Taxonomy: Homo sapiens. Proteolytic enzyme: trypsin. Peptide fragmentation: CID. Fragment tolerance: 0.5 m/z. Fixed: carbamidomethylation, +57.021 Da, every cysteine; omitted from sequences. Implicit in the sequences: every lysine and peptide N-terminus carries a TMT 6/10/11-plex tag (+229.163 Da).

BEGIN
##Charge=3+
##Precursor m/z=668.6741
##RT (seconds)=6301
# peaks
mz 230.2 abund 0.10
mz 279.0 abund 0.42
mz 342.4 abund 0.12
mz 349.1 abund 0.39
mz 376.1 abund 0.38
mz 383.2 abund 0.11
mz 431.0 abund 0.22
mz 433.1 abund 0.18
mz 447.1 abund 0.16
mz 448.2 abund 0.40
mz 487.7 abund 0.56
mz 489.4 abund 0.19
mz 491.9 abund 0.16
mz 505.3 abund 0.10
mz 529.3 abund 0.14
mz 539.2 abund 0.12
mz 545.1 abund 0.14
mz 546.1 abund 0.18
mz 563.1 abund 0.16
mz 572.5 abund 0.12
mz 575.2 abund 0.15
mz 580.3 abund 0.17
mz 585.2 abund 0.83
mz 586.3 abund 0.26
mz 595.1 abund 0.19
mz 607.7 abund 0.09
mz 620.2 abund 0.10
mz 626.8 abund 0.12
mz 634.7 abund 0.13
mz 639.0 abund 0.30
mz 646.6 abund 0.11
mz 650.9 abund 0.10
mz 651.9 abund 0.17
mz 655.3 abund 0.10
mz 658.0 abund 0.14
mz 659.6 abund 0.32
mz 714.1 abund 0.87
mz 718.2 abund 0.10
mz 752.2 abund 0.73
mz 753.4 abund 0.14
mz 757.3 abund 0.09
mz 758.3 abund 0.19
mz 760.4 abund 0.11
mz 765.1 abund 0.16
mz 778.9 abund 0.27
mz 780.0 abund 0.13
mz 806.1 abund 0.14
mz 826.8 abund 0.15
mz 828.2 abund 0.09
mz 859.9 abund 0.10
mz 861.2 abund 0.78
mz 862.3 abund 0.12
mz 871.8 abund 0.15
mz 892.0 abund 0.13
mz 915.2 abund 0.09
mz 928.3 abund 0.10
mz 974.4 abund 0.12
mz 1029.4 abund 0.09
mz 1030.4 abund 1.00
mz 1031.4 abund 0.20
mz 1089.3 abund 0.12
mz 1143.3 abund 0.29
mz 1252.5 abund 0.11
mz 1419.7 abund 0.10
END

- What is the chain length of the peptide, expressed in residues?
  Peptide length = 14 residues.

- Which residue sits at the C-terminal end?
  R, that is, arginine.

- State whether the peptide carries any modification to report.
  No, none to report.

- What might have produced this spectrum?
    FDFIYDLFEHVSSR	near certain

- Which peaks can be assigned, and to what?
  y3 or a1: 349.1
y7²⁺ or y4-NH3: 431.0
y4: 448.2
y8²⁺: 487.7
b2: 491.9
y9²⁺: 545.1
b7-H2O²⁺: 563.1
b7²⁺: 572.5
y5: 585.2
y5 M+1: 586.3
y10²⁺: 626.8
b3: 639.0
y6: 714.1
b4: 752.2
b4 M+1: 753.4
y12²⁺: 757.3
b10²⁺: 778.9
b11²⁺: 828.2
y7: 861.2
y7 M+1: 862.3
b12²⁺: 871.8
b5 or b13²⁺: 915.2
y8: 974.4
b6: 1030.4
b6 M+1: 1031.4
y9: 1089.3
b7: 1143.3
y10: 1252.5
b9: 1419.7

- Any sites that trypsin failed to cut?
  No.